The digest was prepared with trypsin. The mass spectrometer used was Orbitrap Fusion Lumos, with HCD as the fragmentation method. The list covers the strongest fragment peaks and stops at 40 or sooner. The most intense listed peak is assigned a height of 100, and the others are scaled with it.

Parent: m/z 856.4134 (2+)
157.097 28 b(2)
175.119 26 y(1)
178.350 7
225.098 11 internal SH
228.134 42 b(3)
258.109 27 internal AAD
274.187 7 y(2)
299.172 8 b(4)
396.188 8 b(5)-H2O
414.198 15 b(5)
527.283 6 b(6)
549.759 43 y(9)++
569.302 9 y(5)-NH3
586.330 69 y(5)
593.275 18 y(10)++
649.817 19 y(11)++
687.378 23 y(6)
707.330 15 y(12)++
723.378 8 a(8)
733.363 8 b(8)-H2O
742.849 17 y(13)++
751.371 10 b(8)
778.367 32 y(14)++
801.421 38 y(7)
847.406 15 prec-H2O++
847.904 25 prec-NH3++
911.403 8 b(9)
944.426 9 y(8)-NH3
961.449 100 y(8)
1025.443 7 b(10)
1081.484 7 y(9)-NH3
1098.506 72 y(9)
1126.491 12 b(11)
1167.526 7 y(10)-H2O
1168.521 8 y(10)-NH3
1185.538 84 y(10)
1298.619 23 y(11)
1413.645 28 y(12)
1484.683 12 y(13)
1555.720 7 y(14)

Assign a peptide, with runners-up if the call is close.
GVAADLSHC[Carbamidomethyl]NTPSQVR 99%